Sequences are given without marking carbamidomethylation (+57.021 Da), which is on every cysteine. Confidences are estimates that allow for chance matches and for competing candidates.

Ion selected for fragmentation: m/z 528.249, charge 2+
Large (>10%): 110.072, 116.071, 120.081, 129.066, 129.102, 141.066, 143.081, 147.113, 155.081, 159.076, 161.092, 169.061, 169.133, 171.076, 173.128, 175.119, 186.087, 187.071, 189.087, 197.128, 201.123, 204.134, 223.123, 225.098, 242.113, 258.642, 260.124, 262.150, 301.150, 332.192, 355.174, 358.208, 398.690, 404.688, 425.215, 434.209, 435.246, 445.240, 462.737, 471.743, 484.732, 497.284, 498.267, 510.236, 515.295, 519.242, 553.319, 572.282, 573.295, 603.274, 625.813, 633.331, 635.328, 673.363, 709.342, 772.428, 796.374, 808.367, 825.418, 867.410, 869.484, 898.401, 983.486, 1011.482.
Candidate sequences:
- STASHFYSR [almost certain, 99%]
Modifications: none
Formula: C46H66N14O15
Calculated mass: 1054.4832 Da
Cleavages seen: 8 of 8
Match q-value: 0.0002
Protein match: Uncharacterized protein (A0A0F7SIQ2)
Residues: 184-192
Species: Phaffia rhodozyma
Assigned peaks: 110.07 [imm. H]; 120.08 [imm. F]; 141.07 [internal AS-H2O]; 159.08 [internal AS]; 161.09 [a2]; 171.08 [b2-H2O]; 175.12 [y1]; 189.09 [b2]; 225.10 [internal SH]; 242.11 [b3-H2O]; 260.12 [b3]; 262.15 [y2]; 355.17 [y5++]; 398.69 [y6++]; 425.22 [y3]; 434.21 [y7++]; 484.73 [y8++]; 519.24 [precursor-H2O++]; 572.28 [y4]; 709.34 [y5]; 796.37 [y6]; 867.41 [y7]

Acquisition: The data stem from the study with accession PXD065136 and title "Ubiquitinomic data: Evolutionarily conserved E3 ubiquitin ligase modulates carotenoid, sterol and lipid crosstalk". Sample species: Phaffia rhodozyma. Recorded for this sample: strain: CBS 6938; material: cells; time: 12 h culture; extract: K-ε-GG ubiquitin remnant peptide enrichment. Digestion of the proteins employed trypsin. Measured on Q Exactive HF-X (HCD).